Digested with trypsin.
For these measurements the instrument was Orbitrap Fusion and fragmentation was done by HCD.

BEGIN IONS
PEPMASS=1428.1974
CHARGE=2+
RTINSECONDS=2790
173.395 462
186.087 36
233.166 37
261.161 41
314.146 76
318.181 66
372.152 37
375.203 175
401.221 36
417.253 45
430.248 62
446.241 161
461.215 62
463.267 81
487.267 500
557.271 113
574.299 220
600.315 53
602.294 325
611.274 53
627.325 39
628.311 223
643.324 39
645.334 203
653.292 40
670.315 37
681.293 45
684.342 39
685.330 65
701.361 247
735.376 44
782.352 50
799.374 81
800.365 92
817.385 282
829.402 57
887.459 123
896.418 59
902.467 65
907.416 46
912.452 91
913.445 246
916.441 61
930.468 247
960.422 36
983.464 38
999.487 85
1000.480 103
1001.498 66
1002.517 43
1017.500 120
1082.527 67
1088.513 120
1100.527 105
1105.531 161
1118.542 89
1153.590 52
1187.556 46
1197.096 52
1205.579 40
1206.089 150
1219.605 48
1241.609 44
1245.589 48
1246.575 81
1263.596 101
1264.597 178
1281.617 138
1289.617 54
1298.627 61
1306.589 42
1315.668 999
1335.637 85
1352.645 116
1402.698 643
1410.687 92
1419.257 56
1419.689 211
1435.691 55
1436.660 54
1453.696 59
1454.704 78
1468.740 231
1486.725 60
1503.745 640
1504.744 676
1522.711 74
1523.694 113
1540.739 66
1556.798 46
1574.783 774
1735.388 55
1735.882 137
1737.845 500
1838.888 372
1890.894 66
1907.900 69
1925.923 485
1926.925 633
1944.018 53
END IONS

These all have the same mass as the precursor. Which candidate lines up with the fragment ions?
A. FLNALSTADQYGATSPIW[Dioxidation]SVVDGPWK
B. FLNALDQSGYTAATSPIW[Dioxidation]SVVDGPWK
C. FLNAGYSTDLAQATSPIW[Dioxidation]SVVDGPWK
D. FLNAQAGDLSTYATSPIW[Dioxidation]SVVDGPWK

The answer is D, FLNAQAGDLSTYATSPIW[Dioxidation]SVVDGPWK. Compare the matched b and y ions: 18 for A, 18 for B, 20 for C and 27 for D.

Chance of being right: 90%
Ion assignments:
- y11, 1315.67
- y14, 1574.78
- y13 13C, 1504.74
- y12, 1402.70
- y13, 1503.75
- y17 13C, 1926.93
- y15, 1737.85
- y4, 487.27
- y17, 1925.92
- y16, 1838.89
- y5, 602.29
- b8, 817.39
- b9, 930.47
- y6, 701.36
- b9-NH3, 913.45
- b6-NH3, 628.31
- b5, 574.30
- prec-NH3(2+), 1419.69
- b6, 645.33
- b12-NH3, 1264.60
- b3, 375.20
- y9, 1105.53
- b4, 446.24
- b12, 1281.62
- y8, 887.46
- y9-NH3, 1088.51
- b10, 1017.50
- b13, 1352.65
- b15-NH3, 1523.69
- b5-NH3, 557.27
- b11-H2O, 1100.53
- b10-NH3, 1000.48
- b12-H2O, 1263.60
- b8-NH3, 800.37
- b9-H2O, 912.45
- b11, 1118.54
- b13-NH3, 1335.64
- b10-H2O, 999.49
- b8-H2O, 799.37
- b14 13C, 1454.70
- int NAQ, 314.15
- b15-H2O, 1522.71
- y17-H2O, 1907.90
- b15, 1540.74
- a9, 902.47
- b7-NH3, 685.33
- y3, 430.25
- y11-NH3, 1298.63
- y13-NH3, 1486.73
- b14, 1453.70
- b14-H2O, 1435.69
- b14-NH3, 1436.66
- y24-NH3(2+), 1289.62
- b2, 261.16
- y22(2+), 1205.58
- b7-H2O, 684.34
- b6-H2O, 627.33
- a2, 233.17
- int QAGD, 372.15
- int NA, 186.09